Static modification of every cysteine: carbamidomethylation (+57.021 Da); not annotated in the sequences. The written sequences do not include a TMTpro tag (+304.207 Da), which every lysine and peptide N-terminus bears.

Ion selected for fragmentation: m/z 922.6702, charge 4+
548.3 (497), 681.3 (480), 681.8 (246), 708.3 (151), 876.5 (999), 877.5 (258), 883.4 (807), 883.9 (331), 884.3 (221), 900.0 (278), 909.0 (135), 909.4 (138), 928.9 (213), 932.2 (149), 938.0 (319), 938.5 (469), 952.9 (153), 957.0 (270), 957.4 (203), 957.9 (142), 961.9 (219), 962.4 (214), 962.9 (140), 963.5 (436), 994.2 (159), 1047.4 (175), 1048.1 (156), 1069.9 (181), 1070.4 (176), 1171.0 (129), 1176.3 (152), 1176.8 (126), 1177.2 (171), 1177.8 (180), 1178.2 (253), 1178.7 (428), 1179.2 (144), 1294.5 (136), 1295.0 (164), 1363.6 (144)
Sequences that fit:
#1 AGSICRPAEDECDFPEMCTGHSPACPK 0.90
Elemental formula: C140[13C]14H241N39[15N]4O51S5 | Protein match: ADAM metallopeptidase domain 7 (ADAM7, A0A5K1VF20) | Position in protein: 456-482 | Organism: Macaca mulatta
Ions assigned:
876.5,y5
883.4,b13^2
548.3,y2
681.3,b10^2
938.5,b22^3
963.5,y6
957.0,b14^2
877.5,y5 isotope
961.9,y14^2
1069.9,b16^2
1295.0,b20^2
994.2,b24^3
708.3,y3
1363.6,b21^2
909.4,b21^3

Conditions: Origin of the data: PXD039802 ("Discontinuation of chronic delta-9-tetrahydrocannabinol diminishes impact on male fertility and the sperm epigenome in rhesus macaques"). The sample material stems from Macaca mulatta. The proteins were cleaved with trypsin. The instrument was Orbitrap Fusion. The fragment scans are low resolution (about ±0.5 m/z).